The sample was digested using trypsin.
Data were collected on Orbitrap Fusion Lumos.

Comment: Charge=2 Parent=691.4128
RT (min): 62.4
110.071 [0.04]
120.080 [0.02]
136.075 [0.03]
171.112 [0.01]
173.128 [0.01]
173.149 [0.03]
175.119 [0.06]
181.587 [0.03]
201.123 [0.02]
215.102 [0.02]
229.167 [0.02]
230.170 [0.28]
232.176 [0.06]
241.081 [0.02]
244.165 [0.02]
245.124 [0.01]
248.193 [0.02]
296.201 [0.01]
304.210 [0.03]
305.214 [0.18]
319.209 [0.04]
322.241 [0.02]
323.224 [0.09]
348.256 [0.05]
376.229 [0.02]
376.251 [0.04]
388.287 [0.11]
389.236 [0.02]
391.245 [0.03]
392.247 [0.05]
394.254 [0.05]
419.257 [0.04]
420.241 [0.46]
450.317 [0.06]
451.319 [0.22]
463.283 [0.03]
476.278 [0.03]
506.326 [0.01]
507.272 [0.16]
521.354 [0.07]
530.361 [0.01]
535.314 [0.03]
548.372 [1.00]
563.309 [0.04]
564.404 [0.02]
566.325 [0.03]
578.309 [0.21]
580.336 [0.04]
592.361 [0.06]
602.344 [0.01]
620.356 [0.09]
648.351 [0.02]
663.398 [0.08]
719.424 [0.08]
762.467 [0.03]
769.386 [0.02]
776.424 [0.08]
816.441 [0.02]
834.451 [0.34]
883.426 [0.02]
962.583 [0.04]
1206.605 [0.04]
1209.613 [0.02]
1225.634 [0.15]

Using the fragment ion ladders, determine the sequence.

For the precursor at m/z 691.4128 in charge state 2+, the neutral mass is 1380.811 Da.

y series, read from the C-terminus, beginning at water plus a proton (19.018):
y1 451.319: +432.301 = K(+304.21)
y2 548.372: +97.053 = P
y3 663.398: +115.026 = D
y4 762.467: +99.069 = V
y6 962.583: +200.116 = tentatively L/I + S, or T + V, order unknown
From the last y ion up to MH+: 419.24 = perhaps D, after taking off the terminal +304.21

Take a proton (1.007) as the start and read the b series from the N-terminus:
b1 420.241: +419.234 = perhaps D, after taking off the terminal +304.21
b2 507.272: +87.031 = S
b3 620.356: +113.084 = L/I
b4 719.424: +99.068 = V
b5 834.451: +115.027 = D
Gap from the last b ion to MH+ - H2O: 529.36 = tentatively K(+304.21) + P, order unknown

These steps get as far as {419.234}SLVDPK(+304.21), leaving the gaps open. L is written for L/I.

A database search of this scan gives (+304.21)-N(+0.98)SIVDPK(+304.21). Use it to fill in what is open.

419.234 Da is (+304.21)-N(+0.98), whose residues add up to 419.234.
The peptide's calculated mass is 1380.811 Da.

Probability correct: 0.99
Peak identities: internal SI-28 at 173.13, internal SI at 201.12, internal VD at 215.10, intact tag at 305.21, a_1 at 392.25, b_1 at 420.24, y_1 at 451.32, b_2 at 507.27, y_2-18 at 530.36, y_2 at 548.37, a_3 at 592.36, b_3-18 at 602.34, b_3 at 620.36, y_3 at 663.40, b_4 at 719.42, y_4 at 762.47, b_5-18 at 816.44, b_5 at 834.45, y_6 at 962.58